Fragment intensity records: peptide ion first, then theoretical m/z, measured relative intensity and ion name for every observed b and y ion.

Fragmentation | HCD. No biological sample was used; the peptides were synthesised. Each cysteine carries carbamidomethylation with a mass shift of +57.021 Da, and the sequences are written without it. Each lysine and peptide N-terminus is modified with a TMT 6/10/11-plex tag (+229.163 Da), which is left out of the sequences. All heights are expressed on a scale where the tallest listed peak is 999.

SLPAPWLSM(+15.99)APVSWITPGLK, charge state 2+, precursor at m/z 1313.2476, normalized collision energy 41
643.434(999) (y4); 430.286(619) (b2);
317.202(539) (b1); 598.376(410) (b4);
376.276(270) (y1); 744.482(270) (y5);
881.508(120) (b6); 527.339(110) (b3);
546.381(90) (y3); 489.360(70) (y2);
857.566(70) (y6); 994.592(70) (b7);
1081.624(50) (b8); 1326.798(30) (y10);
695.429(20) (b5); 1043.645(20) (y7);
1130.677(20) (y8); 1299.697(20) (b10)

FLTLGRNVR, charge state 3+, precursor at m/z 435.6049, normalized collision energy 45
377.239(999) (b1); 175.119(589) (y1);
490.323(430) (b2); 591.370(150) (b3);
388.230(120) (y3); 274.187(90) (y2);
459.292(30) (b6²⁺); 357.722(20) (y6²⁺);
408.246(20) (y7²⁺); 464.788(20) (y8²⁺);
761.476(20) (b5); 815.485(20) (y7);
301.180(10) (y5²⁺); 516.314(10) (b7²⁺);
601.353(10) (y5); 704.454(10) (b4);
714.437(10) (y6); 928.569(10) (y8)

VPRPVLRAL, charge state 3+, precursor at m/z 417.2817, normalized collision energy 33
291.700(999) (b3²⁺); 668.445(919) (y6);
329.239(799) (b1); 472.324(320) (y4);
461.303(300) (y8²⁺); 389.760(210) (b5²⁺);
334.726(180) (y6²⁺); 571.393(170) (y5);
446.303(160) (b6²⁺); 132.102(120) (y1);
359.240(80) (y3); 203.139(60) (y2)

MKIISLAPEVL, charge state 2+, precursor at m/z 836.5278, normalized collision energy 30
608.399(999) (b7²⁺); 721.446(689) (b9²⁺);
1215.790(400) (b7); 572.880(340) (b6²⁺);
770.980(330) (b10²⁺); 457.266(320) (y4);
516.338(130) (b5²⁺); 1144.753(130) (b6);
231.170(60) (y2); 1031.669(60) (b5);
944.637(50) (b4); 528.303(40) (y5);
656.925(40) (b8²⁺); 831.553(40) (b3);
718.469(20) (b2); 1441.885(20) (b9);
361.211(10) (b1)

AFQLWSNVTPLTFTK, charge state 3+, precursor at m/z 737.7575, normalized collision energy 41
689.418(999) (b4); 576.334(839) (b3);
376.276(609) (y1); 725.440(450) (y4);
935.576(450) (y6); 477.323(400) (y2);
624.392(360) (y3); 448.276(230) (b2);
875.498(210) (b5); 1076.573(200) (b7);
838.524(160) (y5); 301.207(150) (b1);
962.530(140) (b6); 1036.624(50) (y7)

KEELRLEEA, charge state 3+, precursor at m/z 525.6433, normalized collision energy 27
423.260(999) (b3²⁺); 358.739(721) (b2²⁺);
730.409(481) (y6); 294.218(222) (b1²⁺);
859.452(222) (y7); 479.802(203) (b4²⁺);
557.853(111) (b5²⁺); 988.495(111) (y8)

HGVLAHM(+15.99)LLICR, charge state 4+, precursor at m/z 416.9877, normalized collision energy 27
448.234(999) (y3); 331.183(959) (b7³⁺);
561.318(829) (y4); 422.753(689) (b6²⁺);
674.402(490) (y5); 707.440(490) (b5);
424.251(450) (b2); 282.171(440) (b6³⁺);
571.812(440) (y9²⁺); 496.271(400) (b7²⁺);
184.118(370) (b1²⁺); 335.150(330) (y2);
552.813(330) (b8²⁺); 523.319(290) (b3);
368.878(270) (b8³⁺); 479.752(250) (y7²⁺);
175.119(240) (y1); 212.629(210) (b2²⁺);
367.229(190) (b1); 515.270(170) (y8²⁺);
821.437(150) (y6); 318.705(140) (b4²⁺);
636.403(130) (b4); 262.163(110) (b3²⁺);
354.224(90) (b5²⁺); 609.355(80) (b9²⁺);
621.346(70) (y10²⁺); 224.620(60) (y3²⁺);
649.857(50) (y11²⁺)

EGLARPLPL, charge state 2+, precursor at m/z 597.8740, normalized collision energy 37
229.155(999) (y2); 378.732(340) (b5²⁺);
529.318(320) (b3); 836.535(230) (y8);
359.213(210) (b1); 483.800(170) (b7²⁺);
600.355(170) (b4); 966.593(90) (b7);
416.234(80) (b2); 427.258(60) (b6²⁺);
532.327(60) (b8²⁺); 756.457(60) (b5);
666.430(50) (y6); 439.292(40) (y4);
779.514(30) (y7); 342.239(20) (y3);
595.393(20) (y5); 853.509(10) (b6)

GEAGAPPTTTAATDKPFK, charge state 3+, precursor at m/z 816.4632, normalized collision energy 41
615.330(999) (b5); 544.293(619) (b4);
620.397(480) (y3); 489.331(370) (y4²⁺);
416.234(270) (b2); 376.276(250) (y1);
487.271(160) (b3); 977.655(150) (y4);
287.192(80) (b1); 917.030(80) (y13²⁺);
712.383(70) (b6); 523.344(60) (y2);
868.503(60) (y12²⁺); 597.368(40) (y6²⁺);
668.405(40) (y8²⁺); 1193.729(40) (y6);
769.453(30) (y10²⁺); 910.483(30) (b8);
1264.767(30) (y7); 632.887(20) (y7²⁺);
718.929(20) (y9²⁺); 819.977(20) (y11²⁺);
1092.682(20) (y5); 1112.578(20) (b10);
1335.804(20) (y8); 1470.727(20) (b14)

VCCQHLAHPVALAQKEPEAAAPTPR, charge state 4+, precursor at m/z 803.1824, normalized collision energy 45
777.359(999) (b4); 457.712(649) (b5²⁺);
914.417(529) (b5); 909.479(490) (y9);
649.300(280) (b3); 489.269(250) (b2);
1027.501(240) (b6); 683.383(220) (y7);
514.254(180) (b6²⁺); 1098.539(180) (b7);
329.239(170) (b1); 549.773(170) (b7²⁺);
272.172(130) (y2); 470.272(130) (y4);
1038.521(120) (y10); 988.062(110) (y17²⁺);
175.119(90) (y1); 541.309(80) (y5);
612.346(70) (y6); 797.941(70) (y13²⁺);
890.002(70) (y15²⁺); 618.302(60) (b8²⁺);
854.483(60) (y14²⁺); 762.423(50) (y12²⁺);
1395.779(50) (y11); 939.536(40) (y16²⁺);
1594.875(40) (y13); 1523.838(30) (y12);
698.393(20) (y11²⁺); 1235.598(20) (b8);
1707.959(20) (y14); 666.829(10) (b9²⁺);
716.363(10) (b10²⁺); 751.882(10) (b11²⁺);
808.424(10) (b12²⁺); 1778.996(10) (y15)

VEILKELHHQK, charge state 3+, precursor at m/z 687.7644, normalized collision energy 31
710.950(999) (b8²⁺); 641.393(874) (y3);
642.421(749) (b7²⁺); 867.027(749) (y10²⁺);
376.276(624) (y1); 504.334(500) (y2);
585.879(500) (b6²⁺); 779.479(500) (b9²⁺);
778.452(375) (y4); 843.509(375) (b10²⁺);
321.200(250) (y3²⁺); 329.239(250) (b1);
389.730(250) (y4²⁺); 689.422(250) (y7²⁺);
802.506(250) (y9²⁺); 1170.750(250) (b6);
446.272(125) (y5²⁺); 458.281(125) (b2);
745.964(125) (y8²⁺); 891.536(125) (y5)